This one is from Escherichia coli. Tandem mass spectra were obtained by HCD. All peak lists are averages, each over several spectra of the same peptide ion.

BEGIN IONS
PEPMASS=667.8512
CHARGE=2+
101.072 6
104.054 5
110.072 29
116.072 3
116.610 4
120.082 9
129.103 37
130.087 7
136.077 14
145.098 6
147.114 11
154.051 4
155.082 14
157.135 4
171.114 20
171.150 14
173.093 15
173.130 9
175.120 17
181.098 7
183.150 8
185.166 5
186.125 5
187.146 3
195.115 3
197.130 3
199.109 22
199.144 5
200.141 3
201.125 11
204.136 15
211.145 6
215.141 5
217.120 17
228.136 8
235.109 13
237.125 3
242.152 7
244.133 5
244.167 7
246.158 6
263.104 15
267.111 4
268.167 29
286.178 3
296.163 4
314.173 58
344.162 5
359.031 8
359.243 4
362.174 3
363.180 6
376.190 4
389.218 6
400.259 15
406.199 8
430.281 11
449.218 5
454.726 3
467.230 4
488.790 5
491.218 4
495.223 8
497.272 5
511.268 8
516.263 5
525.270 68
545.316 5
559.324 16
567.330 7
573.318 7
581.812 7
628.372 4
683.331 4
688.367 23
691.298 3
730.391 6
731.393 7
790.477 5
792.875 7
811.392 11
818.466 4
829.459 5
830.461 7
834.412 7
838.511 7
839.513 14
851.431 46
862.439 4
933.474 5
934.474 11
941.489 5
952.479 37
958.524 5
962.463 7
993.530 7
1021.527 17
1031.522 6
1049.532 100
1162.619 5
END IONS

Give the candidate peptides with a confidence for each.
ATLPTYEEAIAR [very strong, 99%]

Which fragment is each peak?
imm. Y (136.08), a(2) (145.10), b(2)-H2O (155.08), internal PT-CO (171.11), b(2) (173.09), y(1) (175.12), internal PT-H2O (181.10), internal LP-CO (183.15), internal TL-CO (187.15), internal TL-H2O (197.13), internal PT (199.11), internal LP (211.15), internal TL (215.14), y(2) (246.16), b(3)-H2O (268.17), b(3) (286.18), internal EAI-H2O (296.16), internal EAI (314.17), internal PTY-H2O (344.16), y(3) (359.24), internal PTY (362.17), y(4) (430.28), internal PTYE (491.22), y(9)-H2O²⁺ (516.26), y(9)²⁺ (525.27), y(5) (559.32), y(10)²⁺ (581.81), y(6) (688.37), internal PTYEEA (691.30), y(7)-NH3 (834.41), y(7) (851.43), y(8)-H2O (934.47), y(8) (952.48), y(9)-H2O (1031.52), y(9) (1049.53), y(10) (1162.62)

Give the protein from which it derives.
Large ribosomal subunit protein uL10 (rplJ, P0A7J3), residues 127 to 138.

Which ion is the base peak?
The m/z 1049.532 peak is y(9), meaning the last 9 residues (PTYEEAIAR), charge 1+.

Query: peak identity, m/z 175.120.
The annotation at m/z 175.120 is y(1), which stands for the last residue (R), charge 1+.